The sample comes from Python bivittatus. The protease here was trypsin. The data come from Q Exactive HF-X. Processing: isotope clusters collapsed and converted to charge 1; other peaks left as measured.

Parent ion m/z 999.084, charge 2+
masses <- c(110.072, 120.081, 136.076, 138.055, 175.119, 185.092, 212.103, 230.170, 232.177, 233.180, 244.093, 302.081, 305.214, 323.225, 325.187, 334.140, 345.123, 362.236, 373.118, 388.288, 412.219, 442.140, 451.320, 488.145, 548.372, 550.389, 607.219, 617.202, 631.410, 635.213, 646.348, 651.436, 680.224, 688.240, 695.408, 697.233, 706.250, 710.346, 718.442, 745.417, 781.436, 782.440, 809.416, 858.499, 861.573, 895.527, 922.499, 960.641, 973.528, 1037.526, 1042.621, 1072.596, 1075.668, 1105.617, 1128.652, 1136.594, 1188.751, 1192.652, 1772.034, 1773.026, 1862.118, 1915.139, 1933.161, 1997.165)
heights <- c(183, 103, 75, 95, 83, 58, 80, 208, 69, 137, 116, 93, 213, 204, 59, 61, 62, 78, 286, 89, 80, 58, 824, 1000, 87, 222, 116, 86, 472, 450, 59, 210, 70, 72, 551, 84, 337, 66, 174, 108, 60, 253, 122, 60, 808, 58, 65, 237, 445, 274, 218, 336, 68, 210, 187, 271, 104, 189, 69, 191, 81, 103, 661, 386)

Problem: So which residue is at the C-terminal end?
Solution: Lysine, symbol K.

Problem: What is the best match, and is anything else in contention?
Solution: [+304.2071]-GM[+15.9949]NSVLDVPLTVK[+304.2071] (very strong, 99%)

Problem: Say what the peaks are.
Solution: 451.320 = y1; 550.389 = y2; 651.436 = y3; 861.573 = y5; 960.641 = y6; 1075.668 = y7; 1188.751 = y8; 362.236 = b1; 710.346 = b4; 809.416 = b5; 922.499 = b6; 1037.526 = b7; 1136.594 = b8; 646.348 = b4-64; 745.417 = b5-64; 858.499 = b6-64; 973.528 = b7-64; 1072.596 = b8-64; 1997.165 = p; 305.214 = whole tag